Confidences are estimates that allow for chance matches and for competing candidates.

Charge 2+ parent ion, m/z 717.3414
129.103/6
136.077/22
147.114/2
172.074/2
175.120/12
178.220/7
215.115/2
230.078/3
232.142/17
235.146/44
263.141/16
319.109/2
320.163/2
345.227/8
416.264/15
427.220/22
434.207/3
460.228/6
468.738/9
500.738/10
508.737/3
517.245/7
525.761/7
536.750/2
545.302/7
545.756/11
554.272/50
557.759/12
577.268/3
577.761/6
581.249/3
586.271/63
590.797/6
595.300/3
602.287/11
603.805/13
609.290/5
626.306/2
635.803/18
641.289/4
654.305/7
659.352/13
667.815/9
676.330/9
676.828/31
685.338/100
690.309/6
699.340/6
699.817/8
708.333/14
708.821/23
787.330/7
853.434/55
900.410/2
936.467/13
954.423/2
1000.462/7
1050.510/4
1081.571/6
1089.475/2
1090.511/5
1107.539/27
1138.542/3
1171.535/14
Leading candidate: YVGNM(ox)HGNEALGR (confident, 99%)
Formula: C59H92N20O20S | Intensity explained: 80% | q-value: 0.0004 | Observed mass: 1432.668 Da
Explained peaks:
* 136.077 = imm. Y
* 172.074 = internal GN
* 175.120 = y1
* 215.115 = y2-NH3
* 232.142 = y2
* 235.146 = a2
* 263.141 = b2
* 319.109 = internal GNM(ox)
* 320.163 = b3
* 345.227 = y3
* 416.264 = y4
* 427.220 = y8²⁺
* 434.207 = b4
* 468.738 = y9-CH4SO²⁺
* 500.738 = y9²⁺
* 517.245 = b5-CH4SO
* 525.761 = y10-CH4SO²⁺
* 545.302 = y5
* 554.272 = y11-CH4SO²⁺
* 557.759 = y10²⁺
* 577.268 = y11-H2O²⁺
* 577.761 = y11-NH3²⁺
* 586.271 = y11²⁺
* 603.805 = y12-CH4SO²⁺
* 635.803 = y12²⁺
* 654.305 = b6-CH4SO
* 659.352 = y6
* 685.338 = prec-CH4SO²⁺
* 708.333 = prec-H2O²⁺
* 708.821 = prec-NH3²⁺
* 853.434 = y8
* 936.467 = y9-CH4SO
* 954.423 = b9-CH4SO
* 1000.462 = y9
* 1050.510 = y10-CH4SO
* 1107.539 = y11-CH4SO
* 1138.542 = b11-CH4SO
* 1171.535 = y11

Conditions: Recorded for this sample: run type: standard; material: synthetic tryptic peptide pool. These are HCD spectra acquired on Orbitrap Fusion ETD. The peptides are synthetic standards.